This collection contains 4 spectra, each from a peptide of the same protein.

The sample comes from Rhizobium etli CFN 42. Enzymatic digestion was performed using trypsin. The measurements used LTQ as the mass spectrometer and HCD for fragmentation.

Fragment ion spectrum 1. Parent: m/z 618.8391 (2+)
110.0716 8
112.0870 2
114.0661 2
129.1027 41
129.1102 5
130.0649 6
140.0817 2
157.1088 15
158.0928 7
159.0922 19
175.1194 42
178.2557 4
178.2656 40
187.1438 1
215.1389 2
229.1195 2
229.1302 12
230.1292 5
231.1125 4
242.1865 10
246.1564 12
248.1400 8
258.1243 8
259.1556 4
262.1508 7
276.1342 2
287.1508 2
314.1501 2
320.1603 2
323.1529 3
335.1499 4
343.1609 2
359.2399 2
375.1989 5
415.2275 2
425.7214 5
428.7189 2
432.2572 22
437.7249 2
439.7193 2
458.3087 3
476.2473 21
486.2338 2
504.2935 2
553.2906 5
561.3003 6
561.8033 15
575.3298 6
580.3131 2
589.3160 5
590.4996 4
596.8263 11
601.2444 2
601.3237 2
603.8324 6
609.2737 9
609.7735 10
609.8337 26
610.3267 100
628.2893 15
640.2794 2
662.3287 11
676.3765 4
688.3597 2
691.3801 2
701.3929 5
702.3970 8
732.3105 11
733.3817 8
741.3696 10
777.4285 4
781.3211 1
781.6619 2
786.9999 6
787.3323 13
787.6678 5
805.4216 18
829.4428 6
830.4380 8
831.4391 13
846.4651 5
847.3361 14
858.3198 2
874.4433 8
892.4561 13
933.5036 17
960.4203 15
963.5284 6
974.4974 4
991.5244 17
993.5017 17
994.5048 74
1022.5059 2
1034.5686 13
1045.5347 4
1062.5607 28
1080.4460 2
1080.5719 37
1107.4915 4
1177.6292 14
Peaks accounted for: 175.1194 [y1 +R], 246.1564 [y2 +A], 432.2572 [y4 +SV], 561.3003 [y5 +E], 733.3817 [y7 +AT], 846.4651 [y8 +I], 933.5036 [y9 +S], 1080.5719 [y10 +F], 504.2935 [b4], 575.3298 [b5 +A], 676.3765 [b6 +T], 805.4216 [b7 +E], 892.4561 [b8 +S], 991.5244 [b9 +V], 1062.5607 [b10 +A], 157.1088 [y1-H2O], 158.0928 [y1-NH3], 229.1302 [y2-NH3], 415.2275 [y4-NH3], 829.4428 [y8-NH3], 287.1508 [b2-NH3], 874.4433 [b8-H2O], 437.7249 [b8-H2O++], 974.4974 [b9-NH3], 1045.5347 [b10-NH3], 777.4285 [a7], 963.5284 [a9], 1034.5686 [a10], 609.8337 [precursor-H2O++], 610.3267 [precursor-NH3++], 112.0870 [Imm-R-NH3]
Putative peptide: RFSIATESVAR
Est. probability: 0.99
Looks chimeric with: QFIDNPGEC[+57.0215]R (2+), giving 276.1342 [b2], 335.1499 [y2], 732.3105 [y6], 847.3361 [y7], 960.4203 [y8], 1107.4915 [y9]

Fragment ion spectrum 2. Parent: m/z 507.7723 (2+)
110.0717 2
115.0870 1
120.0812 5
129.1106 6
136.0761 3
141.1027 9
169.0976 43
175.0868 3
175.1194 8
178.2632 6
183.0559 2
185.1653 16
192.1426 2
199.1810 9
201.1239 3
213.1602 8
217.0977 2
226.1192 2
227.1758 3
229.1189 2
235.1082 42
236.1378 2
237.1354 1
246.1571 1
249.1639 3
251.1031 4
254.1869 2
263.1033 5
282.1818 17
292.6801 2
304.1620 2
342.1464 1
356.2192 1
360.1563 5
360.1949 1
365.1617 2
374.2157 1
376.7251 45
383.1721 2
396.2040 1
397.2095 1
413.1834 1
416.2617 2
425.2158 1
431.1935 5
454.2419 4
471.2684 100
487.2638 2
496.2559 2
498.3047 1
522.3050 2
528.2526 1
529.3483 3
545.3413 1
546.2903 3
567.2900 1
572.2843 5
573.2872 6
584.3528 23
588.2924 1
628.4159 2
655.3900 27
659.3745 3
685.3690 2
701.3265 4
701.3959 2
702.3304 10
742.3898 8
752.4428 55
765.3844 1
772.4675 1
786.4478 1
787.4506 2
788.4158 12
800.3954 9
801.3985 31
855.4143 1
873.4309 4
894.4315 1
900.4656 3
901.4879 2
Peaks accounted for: 175.1194 [y1 +R], 246.1571 [y2 +A], 374.2157 [y3 +Q], 471.2684 [y4 +P], 236.1378 [y4++], 584.3528 [y5 +I], 292.6801 [y5++], 655.3900 [y6 +A], 752.4428 [y7 +P], 376.7251 [y7++], 263.1033 [b2 +DF], 360.1563 [b3 +P], 431.1935 [b4 +A], 454.2419 [y4-NH3], 342.1464 [b3-H2O], 413.1834 [b4-H2O], 235.1082 [a2], 141.1027 [PA-CO internal], 169.0976 [PA internal], 226.1192 [PQ internal], 282.1818 [PAI internal], 120.0812 [Imm-F]
Putative peptide: DFPAIPQAR
Est. probability: 0.99

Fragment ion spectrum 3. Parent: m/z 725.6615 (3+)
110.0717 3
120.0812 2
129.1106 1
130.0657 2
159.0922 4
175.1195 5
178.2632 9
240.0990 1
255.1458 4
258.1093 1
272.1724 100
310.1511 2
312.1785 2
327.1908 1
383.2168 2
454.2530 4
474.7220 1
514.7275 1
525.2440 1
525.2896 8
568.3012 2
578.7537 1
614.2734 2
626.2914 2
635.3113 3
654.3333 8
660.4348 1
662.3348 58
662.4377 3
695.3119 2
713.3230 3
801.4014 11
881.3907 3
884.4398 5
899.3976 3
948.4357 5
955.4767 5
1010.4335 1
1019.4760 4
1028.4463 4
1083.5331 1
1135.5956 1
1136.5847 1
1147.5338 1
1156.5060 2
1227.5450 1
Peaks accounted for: 175.1195 [y1 +R], 312.1785 [y2 +H], 383.2168 [y3 +A], 454.2530 [y4 +A], 525.2896 [y5 +A], 654.3333 [y6 +E], 801.4014 [y7 +F], 948.4357 [y8 +M[+15.9949]], 474.7220 [y8++], 1019.4760 [y9 +A], 1147.5338 [y10 +Q], 310.1511 [b3 +ATH], 525.2440 [b5 +TN], 626.2914 [b6 +T], 713.3230 [b7 +S], 899.3976 [b8 +W], 1028.4463 [b9 +E], 514.7275 [b9++], 1156.5060 [b10 +Q], 578.7537 [b10++], 1227.5450 [b11 +A], 614.2734 [b11++], 884.4398 [y8-CH4SO], 955.4767 [y9-CH4SO], 1083.5331 [y10-CH4SO], 695.3119 [b7-H2O], 881.3907 [b8-H2O], 1010.4335 [b9-H2O], 110.0717 [Imm-H], 120.0812 [Imm-F], 159.0922 [Imm-W]
Putative peptide: ATHTNTSWEQAM[+15.9949]FEAAAHR
Est. probability: 0.99

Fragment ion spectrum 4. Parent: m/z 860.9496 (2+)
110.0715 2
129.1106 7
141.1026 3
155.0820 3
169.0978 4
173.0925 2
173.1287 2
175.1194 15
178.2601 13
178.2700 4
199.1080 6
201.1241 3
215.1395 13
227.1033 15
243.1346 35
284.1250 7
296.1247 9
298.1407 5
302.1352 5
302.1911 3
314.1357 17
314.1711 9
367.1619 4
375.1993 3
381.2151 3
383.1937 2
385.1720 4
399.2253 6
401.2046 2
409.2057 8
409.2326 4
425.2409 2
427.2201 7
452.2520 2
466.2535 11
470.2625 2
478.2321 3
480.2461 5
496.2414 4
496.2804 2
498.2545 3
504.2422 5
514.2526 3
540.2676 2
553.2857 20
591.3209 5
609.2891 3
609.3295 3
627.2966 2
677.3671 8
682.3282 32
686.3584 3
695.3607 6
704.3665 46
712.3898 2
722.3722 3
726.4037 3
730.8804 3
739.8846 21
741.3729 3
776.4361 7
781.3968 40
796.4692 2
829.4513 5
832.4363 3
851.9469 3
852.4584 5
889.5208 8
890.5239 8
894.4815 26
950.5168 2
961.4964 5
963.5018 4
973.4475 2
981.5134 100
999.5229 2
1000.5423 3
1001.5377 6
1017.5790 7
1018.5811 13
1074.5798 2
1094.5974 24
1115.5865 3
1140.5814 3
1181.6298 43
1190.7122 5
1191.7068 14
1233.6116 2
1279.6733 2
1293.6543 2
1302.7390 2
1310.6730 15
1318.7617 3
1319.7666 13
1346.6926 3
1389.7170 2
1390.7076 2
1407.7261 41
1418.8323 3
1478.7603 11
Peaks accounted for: 175.1194 [y1 +R], 409.2326 [y3 +PH], 466.2535 [y4 +G], 553.2857 [y5 +S], 682.3282 [y6 +E], 781.3968 [y7 +V], 894.4815 [y8 +L], 981.5134 [y9 +S], 1094.5974 [y10 +I], 1181.6298 [y11 +S], 591.3209 [y11++], 1310.6730 [y12 +E], 1407.7261 [y13 +P], 704.3665 [y13++], 1478.7603 [y14 +A], 739.8846 [y14++], 243.1346 [b2 +LE], 314.1711 [b3 +A], 540.2676 [b5 +PE], 627.2966 [b6 +S], 963.5018 [y9-H2O], 1293.6543 [y12-NH3], 1389.7170 [y13-H2O], 1390.7076 [y13-NH3], 695.3607 [y13-H2O++], 730.8804 [y14-H2O++], 609.2891 [b6-H2O], 722.3722 [b7-H2O], 215.1395 [a2], 851.9469 [precursor-H2O++], 141.1026 [AP-CO internal], 155.0820 [GP internal], 169.0978 [AP internal], 173.1287 [SI-CO internal], 199.1080 [PE-CO internal], 201.1241 [SI internal], 227.1033 [PE internal], 296.1247 [PES-H2O internal], 298.1407 [EAP internal], 314.1357 [PES internal], 385.1720 [APES internal], 427.2201 [PESI internal], 514.2526 [PESIS internal], 110.0715 [Imm-H]
Putative peptide: LEAPESISLVESGPHR
Est. probability: 0.99

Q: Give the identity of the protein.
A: Alpha-mannosidase protein (RHE_PF00487, Q2JYF9).

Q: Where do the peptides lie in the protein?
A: RFSIATESVAR (57-67), DFPAIPQAR (425-433), LEAPESISLVESGPHR (686-701), ATHTNTSWEQAMFEAAAHR (768-786).

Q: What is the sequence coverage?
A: The protein has 956 residues and they cover 55 of them (6%).